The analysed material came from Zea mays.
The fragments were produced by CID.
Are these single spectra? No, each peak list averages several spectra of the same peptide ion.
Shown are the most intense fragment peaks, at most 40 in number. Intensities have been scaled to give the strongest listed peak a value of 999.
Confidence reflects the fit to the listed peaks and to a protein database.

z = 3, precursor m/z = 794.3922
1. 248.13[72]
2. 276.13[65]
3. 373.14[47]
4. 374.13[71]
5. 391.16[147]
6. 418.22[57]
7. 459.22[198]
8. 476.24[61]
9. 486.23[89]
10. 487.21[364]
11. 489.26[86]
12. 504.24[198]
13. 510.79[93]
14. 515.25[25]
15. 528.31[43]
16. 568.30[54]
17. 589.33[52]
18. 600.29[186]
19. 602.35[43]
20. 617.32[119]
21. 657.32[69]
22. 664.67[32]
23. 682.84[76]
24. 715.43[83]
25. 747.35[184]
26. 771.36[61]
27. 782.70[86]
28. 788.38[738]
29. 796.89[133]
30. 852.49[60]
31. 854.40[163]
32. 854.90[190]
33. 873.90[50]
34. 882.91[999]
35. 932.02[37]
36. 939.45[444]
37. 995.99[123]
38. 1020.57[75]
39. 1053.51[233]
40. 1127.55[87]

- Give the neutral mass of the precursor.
  The m/z less the proton mass (1.00728), all multiplied by 3, is 2380.155 Da.

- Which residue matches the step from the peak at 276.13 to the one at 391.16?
  The observed gap, 115.03, agrees with the residue mass of aspartate (D), 115.03.

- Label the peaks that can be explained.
  882.91 y17++, 788.38 parent-H2O+++, 939.45 y18++, 487.21 b4-NH3, 504.24 b4, 854.90 y16++ isotope, 600.29 b5-NH3, 747.35 y14++, 854.40 y16++, 391.16 b3, 796.89 y15++, 995.99 y19++, 617.32 b5, 510.79 y10++, 486.23 b4-H2O, 489.26 y5, 715.43 y7, 682.84 y13++, 1020.57 y10, 248.13 a2, 374.13 b3-NH3, 657.32 b6-NH3, 276.13 b2, 771.36 b7-H2O, 476.24 a4, 852.49 y8, 418.22 y4, 568.30 y11++, 589.33 a5, 873.90 y17-H2O++, 602.35 y6

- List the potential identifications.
  QFDLLGDVENDDPAHLLAAAEK
Posterior probability: 99%

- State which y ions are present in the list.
  y4, y5, y6, y7, y8, y10, y11, y13, y14, y15, y16, y17, y18 and y19.

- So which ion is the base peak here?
  What appears at m/z 882.91 is y17++, namely the last 17 residues (GDVENDDPAHLLAAAEK), charge 2+.